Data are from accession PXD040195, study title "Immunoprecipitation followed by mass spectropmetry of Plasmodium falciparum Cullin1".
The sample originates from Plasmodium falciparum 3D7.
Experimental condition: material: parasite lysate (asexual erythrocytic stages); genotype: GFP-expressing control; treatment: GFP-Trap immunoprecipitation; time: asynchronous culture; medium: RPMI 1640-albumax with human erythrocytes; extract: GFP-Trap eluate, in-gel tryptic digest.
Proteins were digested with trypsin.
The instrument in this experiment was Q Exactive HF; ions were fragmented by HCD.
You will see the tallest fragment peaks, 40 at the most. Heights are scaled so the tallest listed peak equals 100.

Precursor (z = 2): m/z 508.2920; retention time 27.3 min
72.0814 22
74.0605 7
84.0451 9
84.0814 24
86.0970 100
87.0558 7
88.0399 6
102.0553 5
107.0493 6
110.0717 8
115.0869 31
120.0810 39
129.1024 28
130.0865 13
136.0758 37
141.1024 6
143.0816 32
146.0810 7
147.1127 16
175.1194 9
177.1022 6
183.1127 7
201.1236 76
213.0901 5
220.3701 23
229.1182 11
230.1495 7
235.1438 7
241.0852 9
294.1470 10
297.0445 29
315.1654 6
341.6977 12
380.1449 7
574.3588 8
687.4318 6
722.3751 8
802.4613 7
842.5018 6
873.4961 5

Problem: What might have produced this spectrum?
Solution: AAADISNLLK
Confidence: 99%

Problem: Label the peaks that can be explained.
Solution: 147.1127 (y1) | 574.3588 (y5) | 687.4318 (y6) | 802.4613 (y7) | 873.4961 (y8) | 143.0816 (b2) | 129.1024 (y1-H2O) | 130.0865 (y1-NH3) | 115.0869 (a2) | 315.1654 (internal ISN) | 84.0814 (Imm-K-NH3) | 86.0970 (Imm-L/I) | 87.0558 (Imm-N) | 88.0399 (Imm-D)

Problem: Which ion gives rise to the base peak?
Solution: For m/z 86.0970, the assignment is Imm-L/I: the immonium ion of leucine or isoleucine.

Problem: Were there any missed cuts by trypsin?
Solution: Missed cleavages: none.

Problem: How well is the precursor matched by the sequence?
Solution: Calc. m/z 508.2928, error -1.5 ppm.